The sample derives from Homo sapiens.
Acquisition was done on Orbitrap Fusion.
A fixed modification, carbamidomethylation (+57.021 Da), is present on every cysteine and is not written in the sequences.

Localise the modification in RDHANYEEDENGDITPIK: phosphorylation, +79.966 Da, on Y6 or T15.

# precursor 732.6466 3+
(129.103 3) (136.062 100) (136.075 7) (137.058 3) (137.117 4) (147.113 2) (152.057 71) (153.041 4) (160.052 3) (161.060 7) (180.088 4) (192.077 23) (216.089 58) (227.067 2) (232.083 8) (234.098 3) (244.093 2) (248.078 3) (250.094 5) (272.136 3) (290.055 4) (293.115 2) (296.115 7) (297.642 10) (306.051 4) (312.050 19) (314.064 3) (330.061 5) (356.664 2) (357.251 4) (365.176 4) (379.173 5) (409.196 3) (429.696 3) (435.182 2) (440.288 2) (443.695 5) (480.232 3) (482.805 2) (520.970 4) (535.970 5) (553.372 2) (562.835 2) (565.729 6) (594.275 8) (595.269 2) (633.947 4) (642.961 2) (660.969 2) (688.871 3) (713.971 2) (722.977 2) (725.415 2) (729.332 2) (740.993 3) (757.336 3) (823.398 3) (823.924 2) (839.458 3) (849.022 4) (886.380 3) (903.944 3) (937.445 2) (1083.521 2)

For b6++ at 379.173, b7++ at 443.695 and b9++ at 565.729, T15 gives a match and placement on Y6 gives none. Position of the modification: T15. Written out: RDHANYEEDENGDIT(ph)PIK.

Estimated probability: 99%
Fragment annotation:
129.10,y1-H2O
136.08,immonium Y
147.11,y1
272.14,b2
297.64,b5++
357.25,y3
379.17,b6++
409.20,b3
435.18,b7-NH3++
440.29,y4-H3PO4
443.70,b7++
480.23,b4
553.37,y5-H3PO4
565.73,b9++
594.28,b5
595.27,b5 isotope
725.42,y7-H3PO4
757.34,b6
823.40,y7
839.46,y8-H3PO4
886.38,b7
937.45,y8